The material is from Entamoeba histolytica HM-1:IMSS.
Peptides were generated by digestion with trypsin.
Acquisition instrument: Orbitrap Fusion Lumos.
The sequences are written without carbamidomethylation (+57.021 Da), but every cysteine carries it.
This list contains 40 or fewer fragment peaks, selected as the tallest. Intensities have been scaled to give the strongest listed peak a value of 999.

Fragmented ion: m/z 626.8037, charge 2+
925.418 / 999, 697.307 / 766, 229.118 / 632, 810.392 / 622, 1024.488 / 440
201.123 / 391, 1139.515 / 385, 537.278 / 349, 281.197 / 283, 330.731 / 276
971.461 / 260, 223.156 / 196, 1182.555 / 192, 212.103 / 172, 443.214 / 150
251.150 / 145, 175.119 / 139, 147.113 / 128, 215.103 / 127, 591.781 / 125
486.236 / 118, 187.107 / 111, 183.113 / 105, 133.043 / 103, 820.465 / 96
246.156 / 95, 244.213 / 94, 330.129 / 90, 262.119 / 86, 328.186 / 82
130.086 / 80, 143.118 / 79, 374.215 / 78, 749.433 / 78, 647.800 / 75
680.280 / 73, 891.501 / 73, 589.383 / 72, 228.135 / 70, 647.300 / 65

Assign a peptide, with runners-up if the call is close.
LDVDLCYQAR
Match confidence: 0.99

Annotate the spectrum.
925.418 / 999 [y7], 697.307 / 766 [y5], 229.118 / 632 [b2], 810.392 / 622 [y6], 1024.488 / 440 [y8]
201.123 / 391 [a2], 1139.515 / 385 [y9], 537.278 / 349 [y4], 281.197 / 283 [unknown], 330.731 / 276 [unknown]
971.461 / 260 [unknown], 223.156 / 196 [unknown], 1182.555 / 192 [unknown], 212.103 / 172 [unknown], 443.214 / 150 [b4]
251.150 / 145 [unknown], 175.119 / 139 [y1], 147.113 / 128 [unknown], 215.103 / 127 [int DV], 591.781 / 125 [unknown]
486.236 / 118 [unknown], 187.107 / 111 [int DV-CO], 183.113 / 105 [unknown], 133.043 / 103 [immonium C(cam)], 820.465 / 96 [unknown]
246.156 / 95 [y2], 244.213 / 94 [unknown], 330.129 / 90 [int DVD], 262.119 / 86 [unknown], 328.186 / 82 [b3]
130.086 / 80 [unknown], 143.118 / 79 [unknown], 374.215 / 78 [y3], 749.433 / 78 [unknown], 647.800 / 75 [unknown]
680.280 / 73 [y5-NH3], 891.501 / 73 [unknown], 589.383 / 72 [unknown], 228.135 / 70 [unknown], 647.300 / 65 [unknown]

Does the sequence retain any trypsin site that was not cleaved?
Zero missed sites.